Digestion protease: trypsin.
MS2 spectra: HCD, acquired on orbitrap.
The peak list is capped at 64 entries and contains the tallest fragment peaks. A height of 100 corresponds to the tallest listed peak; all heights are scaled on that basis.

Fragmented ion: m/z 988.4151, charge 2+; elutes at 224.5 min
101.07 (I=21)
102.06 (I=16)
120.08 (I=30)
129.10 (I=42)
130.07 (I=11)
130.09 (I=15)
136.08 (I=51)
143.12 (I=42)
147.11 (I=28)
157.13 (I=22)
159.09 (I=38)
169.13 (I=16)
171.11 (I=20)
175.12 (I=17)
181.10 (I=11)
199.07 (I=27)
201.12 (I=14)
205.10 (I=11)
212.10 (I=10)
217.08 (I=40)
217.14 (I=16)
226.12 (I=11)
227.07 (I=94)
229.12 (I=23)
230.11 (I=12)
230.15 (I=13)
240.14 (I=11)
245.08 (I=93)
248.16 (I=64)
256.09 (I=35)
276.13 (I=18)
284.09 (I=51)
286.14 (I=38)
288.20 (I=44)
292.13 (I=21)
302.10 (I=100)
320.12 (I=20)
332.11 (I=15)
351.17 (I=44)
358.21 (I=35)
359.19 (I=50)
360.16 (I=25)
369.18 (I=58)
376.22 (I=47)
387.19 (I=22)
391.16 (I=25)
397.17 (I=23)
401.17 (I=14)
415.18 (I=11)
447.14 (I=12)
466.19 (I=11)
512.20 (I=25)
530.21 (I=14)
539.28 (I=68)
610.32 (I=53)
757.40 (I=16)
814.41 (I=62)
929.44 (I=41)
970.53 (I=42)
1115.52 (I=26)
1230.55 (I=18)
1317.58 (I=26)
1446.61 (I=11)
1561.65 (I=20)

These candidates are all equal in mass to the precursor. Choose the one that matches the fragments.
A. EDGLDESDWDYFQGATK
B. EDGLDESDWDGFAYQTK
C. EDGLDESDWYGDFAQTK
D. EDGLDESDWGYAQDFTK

Answer: B
Totals of matched b and y ions: 14 for A, 17 for B, 13 for C and 12 for D.

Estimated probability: 0.99
Ion assignments: b3 = 302.10 | b2-H2O = 227.07 | b2 = 245.08 | y4 = 539.28 | y2 = 248.16 | y7 = 814.41 | y5 = 610.32 | Imm-Y = 136.08 | b3-H2O = 284.09 | y3-NH3 = 359.19 | y3 = 376.22 | y1-H2O = 129.10 | internal GL-CO = 143.12 | y8 = 929.44 | a2 = 217.08 | internal DGL = 286.14 | Imm-W = 159.09 | y3-H2O = 358.21 | Imm-F = 120.08 | y1 = 147.11 | y11 = 1317.58 | y9 = 1115.52 | internal DGFA = 391.16 | b5-H2O = 512.20 | b4-H2O = 397.17 | internal LD = 229.12 | a4 = 387.19 | Imm-Q = 101.07 | internal YQ = 292.13 | y13 = 1561.65 | internal DGF = 320.12 | internal GL = 171.11 | y10 = 1230.55 | internal GFA = 276.13 | a1 = 102.06 | y6 = 757.40 | internal DES = 332.11 | y1-NH3 = 130.09 | internal DGLD = 401.17 | internal LD-CO = 201.12 | b5 = 530.21 | y2-H2O = 230.15 | internal QT = 230.11 | internal DESD = 447.14 | y12 = 1446.61 | internal GF = 205.10 | b4 = 415.18 | internal QT-H2O = 212.10